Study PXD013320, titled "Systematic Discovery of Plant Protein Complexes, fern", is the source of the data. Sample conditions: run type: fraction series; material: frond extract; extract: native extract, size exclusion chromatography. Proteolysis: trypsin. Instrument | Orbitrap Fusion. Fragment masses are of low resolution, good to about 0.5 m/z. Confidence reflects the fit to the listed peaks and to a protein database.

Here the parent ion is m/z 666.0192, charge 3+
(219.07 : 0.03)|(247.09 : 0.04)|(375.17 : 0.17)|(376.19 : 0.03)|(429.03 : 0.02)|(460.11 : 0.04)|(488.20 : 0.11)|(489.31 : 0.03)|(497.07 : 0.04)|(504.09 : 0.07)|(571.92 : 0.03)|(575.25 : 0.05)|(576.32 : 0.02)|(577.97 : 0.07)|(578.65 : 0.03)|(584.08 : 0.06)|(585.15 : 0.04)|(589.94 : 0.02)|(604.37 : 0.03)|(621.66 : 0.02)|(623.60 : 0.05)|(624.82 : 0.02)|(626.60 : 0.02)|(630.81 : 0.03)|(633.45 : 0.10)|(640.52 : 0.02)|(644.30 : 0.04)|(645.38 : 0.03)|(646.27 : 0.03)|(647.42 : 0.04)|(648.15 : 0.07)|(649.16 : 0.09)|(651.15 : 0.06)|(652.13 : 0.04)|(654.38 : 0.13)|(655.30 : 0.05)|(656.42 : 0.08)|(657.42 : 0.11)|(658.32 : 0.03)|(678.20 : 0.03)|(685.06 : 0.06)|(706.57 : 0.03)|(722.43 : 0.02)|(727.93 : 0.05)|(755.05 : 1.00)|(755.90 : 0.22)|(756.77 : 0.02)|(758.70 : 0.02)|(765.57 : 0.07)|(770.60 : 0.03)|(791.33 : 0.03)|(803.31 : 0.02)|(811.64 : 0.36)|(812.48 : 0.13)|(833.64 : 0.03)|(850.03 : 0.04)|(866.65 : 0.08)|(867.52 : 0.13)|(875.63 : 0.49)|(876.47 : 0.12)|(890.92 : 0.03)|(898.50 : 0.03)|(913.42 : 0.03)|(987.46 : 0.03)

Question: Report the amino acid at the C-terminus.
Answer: Lysine, K.

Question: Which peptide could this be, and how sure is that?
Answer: VFQIPYVPGEDEAYIKK, 99%

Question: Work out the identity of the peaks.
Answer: 247.09 [b(2)], 375.17 [b(3)], 488.20 [b(4)], 489.31 [b(4) iso1], 575.25 [y(10) 2+], 633.45 [y(16) 3+], 755.05 [y(13) 2+], 811.64 [y(14) 2+], 875.63 [y(15) 2+]